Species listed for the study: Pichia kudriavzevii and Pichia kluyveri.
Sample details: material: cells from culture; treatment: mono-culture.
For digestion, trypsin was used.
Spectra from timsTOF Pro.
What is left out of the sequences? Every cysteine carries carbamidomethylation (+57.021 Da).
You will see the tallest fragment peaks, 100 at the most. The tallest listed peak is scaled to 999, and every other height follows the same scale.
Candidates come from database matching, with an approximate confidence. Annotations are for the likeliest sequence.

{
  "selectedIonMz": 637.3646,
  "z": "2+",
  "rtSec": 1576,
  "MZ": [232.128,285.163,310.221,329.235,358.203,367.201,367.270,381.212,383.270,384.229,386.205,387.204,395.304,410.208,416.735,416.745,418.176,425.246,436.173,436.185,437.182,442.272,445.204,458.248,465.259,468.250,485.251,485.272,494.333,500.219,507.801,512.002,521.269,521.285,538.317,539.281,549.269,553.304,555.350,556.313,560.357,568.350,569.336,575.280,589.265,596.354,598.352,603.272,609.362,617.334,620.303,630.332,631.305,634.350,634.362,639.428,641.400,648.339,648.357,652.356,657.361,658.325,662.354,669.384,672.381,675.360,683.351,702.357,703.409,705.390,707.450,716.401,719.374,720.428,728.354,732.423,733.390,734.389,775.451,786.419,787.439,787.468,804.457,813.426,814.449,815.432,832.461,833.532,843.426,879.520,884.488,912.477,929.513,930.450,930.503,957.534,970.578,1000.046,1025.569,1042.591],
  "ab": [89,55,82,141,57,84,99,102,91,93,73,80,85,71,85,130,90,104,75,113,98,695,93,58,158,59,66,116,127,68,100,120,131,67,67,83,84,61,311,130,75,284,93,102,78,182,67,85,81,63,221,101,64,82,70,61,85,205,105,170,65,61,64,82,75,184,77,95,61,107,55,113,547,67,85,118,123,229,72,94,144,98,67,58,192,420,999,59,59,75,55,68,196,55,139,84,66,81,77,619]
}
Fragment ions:
- 232.128: y2
- 442.272: y4
- 555.350: y5
- 436.185: b4
- 549.269: b5
- 648.339: b6
- 719.374: b7
- 832.461: b8
- 929.513: b9
- 1042.591: b10
- 425.246: y4-17
- 609.362: y6-17
- 418.176: b4-18
- 630.332: b6-18
- 631.305: b6-17
- 702.357: b7-17
- 814.449: b8-18
- 815.432: b8-17
- 912.477: b9-17
- 1025.569: b10-17
- 384.229: int(GNIV)
- 386.205: int(TGNI)
Plausible peptides:
* YTGNIVALPIVN (confidence 99%)
PTMs: none | Chemical formula: C59H96N14O17 | Mass error: +5.4 ppm | Intensity explained: 42% | Cleavages seen: 7 of 11 | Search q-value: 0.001 | Observed mass: 1272.715 Da | Residues the ladder does not order: Y1-N4, V11-N12